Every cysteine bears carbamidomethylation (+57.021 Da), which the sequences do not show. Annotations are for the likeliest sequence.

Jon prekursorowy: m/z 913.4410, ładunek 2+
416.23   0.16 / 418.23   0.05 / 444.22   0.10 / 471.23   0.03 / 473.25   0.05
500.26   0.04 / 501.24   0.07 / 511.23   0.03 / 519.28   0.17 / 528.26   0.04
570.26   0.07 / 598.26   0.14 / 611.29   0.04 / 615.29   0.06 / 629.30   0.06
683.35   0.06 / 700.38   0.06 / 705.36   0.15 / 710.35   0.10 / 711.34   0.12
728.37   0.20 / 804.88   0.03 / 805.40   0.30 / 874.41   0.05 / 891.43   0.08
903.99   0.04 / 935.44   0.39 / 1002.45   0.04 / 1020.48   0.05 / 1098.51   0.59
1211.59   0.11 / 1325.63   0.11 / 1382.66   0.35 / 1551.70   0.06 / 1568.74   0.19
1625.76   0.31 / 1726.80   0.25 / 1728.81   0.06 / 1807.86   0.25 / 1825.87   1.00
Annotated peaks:
  418.23 y4
  519.28 y5
  705.36 y6
  935.44 y8
  1098.51 y9
  1211.59 y10
  1325.63 y11
  1382.66 y12
  1568.74 y13
  1625.76 y14
  1726.80 y15
  444.22 b4
  501.24 b5
  615.29 b6
  728.37 b7
  891.43 b8
  1020.48 b9
  1551.70 y13-NH3
  598.26 b6-NH3
  711.34 b7-NH3
  874.41 b8-NH3
  416.23 a4
  473.25 a5
  700.38 a7
  1825.87 prec
  471.23 internal WGNL
Peptide: VTGWGNLYETWTSSPK
Match probability: 0.99
Modifications: none
Chemical formula: C84H120N20O26
Calculated mass: 1824.8683 Da
Order not shown by the fragments: S13-K16

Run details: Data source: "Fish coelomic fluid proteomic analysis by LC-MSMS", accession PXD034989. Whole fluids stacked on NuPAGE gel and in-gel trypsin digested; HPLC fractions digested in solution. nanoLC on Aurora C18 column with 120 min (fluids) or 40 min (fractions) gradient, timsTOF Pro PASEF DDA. Proteolytic enzyme: trypsin. Acquisition was done on timsTOF Pro.